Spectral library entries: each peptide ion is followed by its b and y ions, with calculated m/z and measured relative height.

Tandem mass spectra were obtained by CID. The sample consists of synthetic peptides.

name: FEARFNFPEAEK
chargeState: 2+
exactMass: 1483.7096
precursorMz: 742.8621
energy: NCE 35
mz: [276.155,277.118,347.193,348.155,476.235,504.257,505.248,569.288,573.288,604.807,651.325,669.328,720.356,765.368,834.399,912.436,981.468,1009.489,1138.532,1208.606,1209.569,1338.611]
intensity: [3,1,13,1,1,4,2,4,30,100,2,6,8,10,3,40,6,2,24,2,16,21]
ann: ["y2","b2","y3","b3","y4","b4","b8^2","y9^2","y5","y10^2","b5","y11^2","y6","b6","y7","b7","y8","b8","b9","y10","b10","b11"]

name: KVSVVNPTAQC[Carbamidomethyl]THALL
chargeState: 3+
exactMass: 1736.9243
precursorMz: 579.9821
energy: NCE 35
mz: [413.245,414.271,421.713,448.764,453.282,457.232,512.793,513.340,554.330,556.282,592.808,613.303,627.382,711.862,714.360,747.380,803.922,805.422,825.483,842.419,913.456]
intensity: [3,1,1,2,1,2,1,4,3,5,1,2,3,5,3,24,100,3,2,4,4]
ann: ["b8^2","b4","y7^2","b9^2","y4","y8^2","b10^2","b5","y5","y10^2","b11^2","y11^2","b6","b13^2","y6","b14^2","b15^2","y15^2","b8","y7","y8"]

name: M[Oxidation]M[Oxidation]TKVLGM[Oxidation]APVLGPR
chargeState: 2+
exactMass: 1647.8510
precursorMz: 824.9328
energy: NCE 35
mz: [329.193,541.346,623.289,638.398,677.897,709.436,736.373,737.877,793.395,856.471,913.492,1011.467,1026.576,1125.645,1253.740,1320.672]
intensity: [1,1,2,4,3,2,2,1,100,2,8,1,7,5,1,1]
ann: ["y3","y5","b5","y6","y13^2","y7","b6","b14^2","b7","y8","y9","b9","y10","y11","y12","b12"]

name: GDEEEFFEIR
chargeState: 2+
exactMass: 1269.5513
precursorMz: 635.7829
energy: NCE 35
mz: [288.203,302.098,356.195,417.246,431.141,485.237,549.759,560.183,564.314,607.272,707.252,711.382,840.425,854.320,969.468,983.363,1096.447,1098.510]
intensity: [44,10,3,71,20,4,29,52,100,43,51,97,65,44,33,55,37,4]
ann: ["y2","b3","y5^2","y3","b4","y7^2","y8^2","b5","y4","y9^2","b6","y5","y6","b7","y7","b8","b9","y8"]

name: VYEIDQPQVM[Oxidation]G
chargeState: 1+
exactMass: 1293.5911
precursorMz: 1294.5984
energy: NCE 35
mz: [547.254,675.313,748.351,790.340,845.404,903.424,973.463,1032.467,1072.531,1219.566]
intensity: [100,9,9,6,2,5,14,9,75,56]
ann: ["y5","y6","b6","y7","b7","y8","b8","y9","b9","b10"]

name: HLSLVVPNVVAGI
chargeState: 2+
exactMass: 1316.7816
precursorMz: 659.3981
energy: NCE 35
mz: [260.160,359.229,430.753,458.297,480.287,529.821,550.335,565.340,572.340,593.851,649.403,669.393,746.456,768.461,860.499,867.530,959.567,1058.636,1129.673,1186.694]
intensity: [12,10,3,2,25,48,18,48,4,81,100,91,2,10,7,1,37,56,12,6]
ann: ["y3","y4","b8^2","y5","b9^2","b10^2","b5","b11^2","y6","b12^2","b6","y7","b7","y8","b8","y9","b9","b10","b11","b12"]

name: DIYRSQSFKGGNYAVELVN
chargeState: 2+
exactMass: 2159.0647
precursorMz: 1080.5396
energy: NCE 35
mz: [392.182,474.256,548.283,591.799,635.315,677.331,758.863,763.373,794.381,806.902,807.425,843.915,850.405,884.952,908.437,921.468,964.979,966.484,978.489,997.474,1014.513,1023.026,1035.510,1125.569,1163.605,1182.590,1239.612,1310.674,1353.655,1397.706,1516.718,1587.755,1612.797,1686.823,1815.866]
intensity: [2,1,15,2,6,3,2,28,6,2,2,22,27,5,34,4,37,25,4,59,100,48,9,45,6,9,6,2,9,5,10,9,4,11,1]
ann: ["b3","y4","b4","b10^2","b5","b12^2","b13^2","b6","b14^2","y15^2","y7","b15^2","b7","y16^2","b16^2","y8","b17^2","y17^2","y9","b8","b18^2","y18^2","y10","b9","y11","b10","b11","y12","b12","y13","b13","b14","y15","b15","b16"]

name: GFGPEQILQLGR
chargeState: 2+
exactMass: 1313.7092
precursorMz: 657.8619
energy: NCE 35
mz: [232.140,345.224,473.283,488.214,527.306,555.817,586.367,616.273,629.351,699.451,729.357,827.510,842.441,956.552,970.499,1053.605,1083.583,1110.627,1140.605]
intensity: [17,31,48,5,50,100,64,7,5,31,17,19,21,5,17,10,19,10,5]
ann: ["y2","y3","y4","b5","y9^2","y10^2","y5","b6","y11^2","y6","b7","y7","b8","y8","b9","y9","b10","y10","b11"]

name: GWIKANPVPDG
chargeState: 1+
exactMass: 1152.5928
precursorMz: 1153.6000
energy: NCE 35
mz: [484.240,485.287,556.324,598.283,670.367,767.420,797.415,866.488,910.499,963.541,1078.568]
intensity: [2,2,8,5,39,4,12,100,8,3,38]
ann: ["y5","b4","b5","y6","b6","b7","y8","b8","y9","b9","b10"]

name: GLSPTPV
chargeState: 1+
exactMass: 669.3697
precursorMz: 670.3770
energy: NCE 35
mz: [215.139,258.145,316.187,355.198,413.239,456.245,500.271,553.298]
intensity: [34,2,3,2,100,60,28,8]
ann: ["y2","b3","y3","b4","y4","b5","y5","b6"]

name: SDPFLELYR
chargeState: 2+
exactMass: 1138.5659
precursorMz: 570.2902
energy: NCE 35
mz: [203.066,338.182,447.187,451.266,469.261,560.271,580.309,689.314,693.393,802.398,840.461,937.514,965.461]
intensity: [1,4,2,3,100,8,7,2,3,3,1,7,2]
ann: ["b2","y2","b4","y3","y7^2","b5","y4","b6","y5","b7","y6","y7","b8"]